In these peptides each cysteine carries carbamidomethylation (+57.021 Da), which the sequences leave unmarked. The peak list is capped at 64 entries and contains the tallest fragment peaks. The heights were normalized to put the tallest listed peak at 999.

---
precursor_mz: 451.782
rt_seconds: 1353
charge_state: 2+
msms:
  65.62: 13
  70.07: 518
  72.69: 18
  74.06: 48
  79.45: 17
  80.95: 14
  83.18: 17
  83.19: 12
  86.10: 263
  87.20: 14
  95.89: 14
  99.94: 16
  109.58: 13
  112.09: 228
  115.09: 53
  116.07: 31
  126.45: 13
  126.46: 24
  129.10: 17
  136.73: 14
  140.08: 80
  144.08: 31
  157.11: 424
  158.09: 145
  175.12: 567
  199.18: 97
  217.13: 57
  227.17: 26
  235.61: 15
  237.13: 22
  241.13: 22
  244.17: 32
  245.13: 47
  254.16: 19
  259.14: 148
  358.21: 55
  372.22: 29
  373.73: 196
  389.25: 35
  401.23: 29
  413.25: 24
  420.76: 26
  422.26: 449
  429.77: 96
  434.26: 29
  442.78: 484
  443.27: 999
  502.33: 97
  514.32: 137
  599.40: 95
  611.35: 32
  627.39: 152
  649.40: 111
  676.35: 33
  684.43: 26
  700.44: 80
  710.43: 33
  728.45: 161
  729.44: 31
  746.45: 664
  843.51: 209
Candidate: RPFLLTR
Match confidence: uncertain, 50%
Close rivals: RPFIITR (uncertain, 50%)
Mass alone cannot separate the I and L versions.
Explained peaks, assuming the first:
175.12 → y1
389.25 → y3
502.33 → y4
649.40 → y5
746.45 → y6
373.73 → y6^2
254.16 → b2
401.23 → b3
514.32 → b4
627.39 → b5
728.45 → b6
157.11 → y1-18
158.09 → y1-17
259.14 → y2-17
372.22 → y3-17
729.44 → y6-17
237.13 → b2-17
710.43 → b6-18
599.40 → a5
442.78 → precursor-18^2
443.27 → precursor-17^2
199.18 → LL-28 internal
217.13 → PF-28 internal
227.17 → LL internal
245.13 → PF internal
358.21 → PFL internal
70.07 → Imm-P
74.06 → Imm-T
86.10 → Imm-L/I
112.09 → Imm-R-17

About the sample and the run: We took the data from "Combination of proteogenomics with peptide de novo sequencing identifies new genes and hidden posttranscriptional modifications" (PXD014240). organism=Sordaria macrospora. Conditions of this sample: strain: R19027 (wild type); genotype: wild type; genome: PRJNA391581; material: mycelium; time: 7 days; medium: BMM liquid medium; method: trypsin digestion, pH 8. Proteins were cut into peptides with trypsin.